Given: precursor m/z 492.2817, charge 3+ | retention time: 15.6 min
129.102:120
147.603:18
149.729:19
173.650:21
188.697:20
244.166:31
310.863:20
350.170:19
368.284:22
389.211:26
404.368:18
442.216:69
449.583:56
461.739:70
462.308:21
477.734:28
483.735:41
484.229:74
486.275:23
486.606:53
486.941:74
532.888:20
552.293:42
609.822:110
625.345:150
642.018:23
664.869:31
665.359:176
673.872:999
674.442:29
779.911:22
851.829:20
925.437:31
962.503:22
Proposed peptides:
1. KPYC[Carbamidomethyl]LRERKPK | 0.99
Modified residues: carbamidomethylation on C4
Chemical formula: C65H111N21O16S
Explained intensity: 70%
Bond coverage: 5 of 10
Protein: ATPase family AAA domain-containing protein 2-like isoform X1 (LOC113497829, A0A7E5VYJ1)
Location: 351-361
Precursor neutral mass: 1473.823 Da
Fragment annotation:
129.102:120 = y1-H2O
147.603:18 = none
149.729:19 = none
173.650:21 = none
188.697:20 = none
244.166:31 = y2
310.863:20 = none
350.170:19 = none
368.284:22 = none
389.211:26 = none
404.368:18 = none
442.216:69 = none
449.583:56 = y10^3+
461.739:70 = none
462.308:21 = none
477.734:28 = none
483.735:41 = none
484.229:74 = none
486.275:23 = precursor-H2O^3+
486.606:53 = precursor-NH3^3+
486.941:74 = precursor-NH3^3+ M+1
532.888:20 = none
552.293:42 = b8^2+
609.822:110 = none
625.345:150 = y9^2+
642.018:23 = none
664.869:31 = b10^2+
665.359:176 = y10-NH3^2+
673.872:999 = y10^2+
674.442:29 = none
779.911:22 = none
851.829:20 = none
925.437:31 = none
962.503:22 = none

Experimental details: Species of origin: Trichoplusia ni. Experimental condition: strain: High Five cells; material: purified recombinant human UBR4/KCMF1/CALM1 complex with copurified insect proteins; extract: HisTrap affinity and size-exclusion purification. The protein sample was treated with trypsin for digestion. MS instrument: Orbitrap Exploris 480 | fragmentation: HCD.